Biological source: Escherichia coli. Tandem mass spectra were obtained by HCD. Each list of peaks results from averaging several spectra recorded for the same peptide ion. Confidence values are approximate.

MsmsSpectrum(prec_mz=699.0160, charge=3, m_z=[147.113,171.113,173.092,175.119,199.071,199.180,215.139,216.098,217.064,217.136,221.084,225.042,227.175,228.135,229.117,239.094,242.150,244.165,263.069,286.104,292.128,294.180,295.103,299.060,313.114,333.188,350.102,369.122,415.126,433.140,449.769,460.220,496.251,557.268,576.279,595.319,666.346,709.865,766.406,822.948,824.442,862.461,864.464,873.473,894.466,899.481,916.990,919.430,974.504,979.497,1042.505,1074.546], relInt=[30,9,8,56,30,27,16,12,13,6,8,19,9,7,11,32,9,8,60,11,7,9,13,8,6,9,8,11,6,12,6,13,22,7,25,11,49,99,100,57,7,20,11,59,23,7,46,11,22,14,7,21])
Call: M[Oxidation]DSTLISTRPDEGTLSLSR
Est. probability: 0.99
Also possible: none in contention
Modified residues: oxidation on M1 | Molecular formula: C85H147N25O34S | Calculated monoisotopic mass: 2094.0263 Da | Intensity explained: 64% | Bonds covered: 10 of 18 | Protein: Shikimate transporter (shiA, P76350) | Species: Escherichia coli | Order not fixed by the main ion series: T8-R9, P10-D11, E12-S18
Peaks accounted for:
766.41  y14(2+)
709.87  y13(2+)
263.07  b2
873.47  y16(2+)
822.95  y15(2+)
175.12  y1
666.35  y12(2+)
916.99  y17(2+)
199.07  b2-CH4SO
199.18  internal-LI-CO
974.50  y18(2+)
1074.55  y10
862.46  y8
215.14  internal-TL
433.14  b4-H2O
286.10  b3-CH4SO
864.46  y16-H2O(2+)
227.18  internal-LI
350.10  b3